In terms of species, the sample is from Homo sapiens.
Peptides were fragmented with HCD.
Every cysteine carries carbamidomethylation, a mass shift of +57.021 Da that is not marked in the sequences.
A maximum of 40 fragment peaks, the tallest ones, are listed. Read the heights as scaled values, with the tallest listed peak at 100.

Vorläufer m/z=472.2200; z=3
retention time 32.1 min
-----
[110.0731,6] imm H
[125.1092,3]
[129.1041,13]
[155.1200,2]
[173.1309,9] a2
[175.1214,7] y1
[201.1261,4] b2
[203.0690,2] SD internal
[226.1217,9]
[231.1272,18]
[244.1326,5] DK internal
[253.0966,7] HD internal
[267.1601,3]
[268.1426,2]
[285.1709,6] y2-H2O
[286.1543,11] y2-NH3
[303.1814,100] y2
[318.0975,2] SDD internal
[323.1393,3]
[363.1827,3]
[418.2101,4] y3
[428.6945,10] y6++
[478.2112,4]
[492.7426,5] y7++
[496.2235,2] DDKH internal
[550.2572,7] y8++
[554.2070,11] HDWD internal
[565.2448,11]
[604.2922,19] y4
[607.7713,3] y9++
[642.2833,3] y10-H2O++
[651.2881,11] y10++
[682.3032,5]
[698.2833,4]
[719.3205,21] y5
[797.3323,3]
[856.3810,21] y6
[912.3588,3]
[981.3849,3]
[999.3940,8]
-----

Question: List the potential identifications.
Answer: LSDDKHDWDQR, probability 0.99

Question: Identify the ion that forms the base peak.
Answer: Identity of m/z 303.1814: y2 - the last 2 residues (QR), charge 1+.